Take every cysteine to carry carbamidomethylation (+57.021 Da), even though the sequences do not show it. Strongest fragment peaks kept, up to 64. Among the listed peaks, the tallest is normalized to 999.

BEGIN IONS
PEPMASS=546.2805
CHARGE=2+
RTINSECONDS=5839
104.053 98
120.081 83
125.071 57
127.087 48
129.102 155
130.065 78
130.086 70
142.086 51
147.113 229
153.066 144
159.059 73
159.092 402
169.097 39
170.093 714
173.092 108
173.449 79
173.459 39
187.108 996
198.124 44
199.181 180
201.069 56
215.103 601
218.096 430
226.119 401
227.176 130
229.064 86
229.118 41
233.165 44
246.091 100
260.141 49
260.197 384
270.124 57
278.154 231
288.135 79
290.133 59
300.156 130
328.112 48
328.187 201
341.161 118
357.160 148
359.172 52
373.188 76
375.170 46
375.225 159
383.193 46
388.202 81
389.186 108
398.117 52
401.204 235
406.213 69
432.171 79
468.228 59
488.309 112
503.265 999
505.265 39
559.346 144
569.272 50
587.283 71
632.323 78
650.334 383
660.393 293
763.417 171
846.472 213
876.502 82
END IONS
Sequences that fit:
* NMWTALDIK 99%
Formula: C49H78N12O14S
Mass error: -1.5 ppm
Explained intensity: 32%
Bonds covered: 7 of 8
Organism: Fusobacterium nucleatum
Residues whose order the peaks leave open: N1-M2
Marked peaks: immonium M (104.05) | y1-H2O (129.10) | y1-NH3 (130.09) | y1 (147.11) | immonium W (159.09) | a2 (218.10) | b2-NH3 (229.06) | b2 (246.09) | y2 (260.20) | int(ALD) (300.16) | int(WTA-H2O) (341.16) | int(WTA) (359.17) | y3 (375.23) | int(TALD) (401.20) | b3 (432.17) | y4 (488.31) | y5 (559.35) | y6 (660.39) | y7 (846.47)

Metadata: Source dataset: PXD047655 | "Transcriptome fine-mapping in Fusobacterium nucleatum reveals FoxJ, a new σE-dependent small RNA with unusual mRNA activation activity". Organism(s): Fusobacterium nucleatum subsp. nucleatum ATCC 23726. Experimental condition: strain: ATCC 23726; material: cells; genome: NZ_CP028109.1. Cleavage enzyme: trypsin. Note that the data were acquired on Orbitrap Fusion with HCD fragmentation.